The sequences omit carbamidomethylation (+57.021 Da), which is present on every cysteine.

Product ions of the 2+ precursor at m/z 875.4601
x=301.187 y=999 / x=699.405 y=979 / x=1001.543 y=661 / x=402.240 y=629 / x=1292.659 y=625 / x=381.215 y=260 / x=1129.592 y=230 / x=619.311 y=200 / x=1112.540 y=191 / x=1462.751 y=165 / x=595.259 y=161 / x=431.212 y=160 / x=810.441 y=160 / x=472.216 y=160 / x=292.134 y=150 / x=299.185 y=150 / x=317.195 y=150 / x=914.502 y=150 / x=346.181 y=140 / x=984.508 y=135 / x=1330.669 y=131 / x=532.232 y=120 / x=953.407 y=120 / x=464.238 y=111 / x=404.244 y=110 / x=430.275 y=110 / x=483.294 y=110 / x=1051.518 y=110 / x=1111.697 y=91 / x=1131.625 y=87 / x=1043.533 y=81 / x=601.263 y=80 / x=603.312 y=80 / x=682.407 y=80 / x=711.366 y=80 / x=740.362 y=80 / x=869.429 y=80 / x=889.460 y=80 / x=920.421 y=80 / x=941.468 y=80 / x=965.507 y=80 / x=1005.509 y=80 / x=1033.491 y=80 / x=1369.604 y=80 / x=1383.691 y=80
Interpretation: ISSGLYQSSQPTVTPGK, secure, 99%
Molecular formula: C76H124N20O27 | Backbone bonds with an ion: 8 of 16 | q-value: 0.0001 | Organism: Xenopus laevis | Measured neutral mass: 1748.906 Da | Residues the ladder does not order: I1-S3, G4-L5, S9-Q10, P11-V13, P15-K17
Marked peaks:
301.187,y(3)
402.240,y(4)
699.405,y(7)
914.502,y(9)
1001.543,y(10)
1129.592,y(11)
1292.659,y(12)
1462.751,y(14)
1051.518,b(10)
483.294,y(5)-H2O
810.441,y(8)-NH3
984.508,y(10)-NH3
1112.540,y(11)-NH3
603.312,b(6)-H2O
1033.491,b(10)-H2O
1330.669,b(13)-H2O
292.134,int(YQ)

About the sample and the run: In terms of species, the sample is from Xenopus laevis. The study asks which chromatin-bound and nuclear proteins interact with Polo-like kinase 1 during unperturbed DNA replication in Xenopus egg extracts. Sperm nuclei replicated in extract for 15 or 60 minutes were cross-linked, their chromatin was sheared, and it was immunoprecipitated with anti-Plk1 or pre-immune control serum before shotgun proteomics. Sample details: material: chromatin immunoprecipitate from sperm nuclei replicated in egg extract; extract: formaldehyde cross-linked chromatin immunoprecipitation, in-gel tryptic digest. Digestion enzyme: trypsin. Measured on TripleTOF 4600.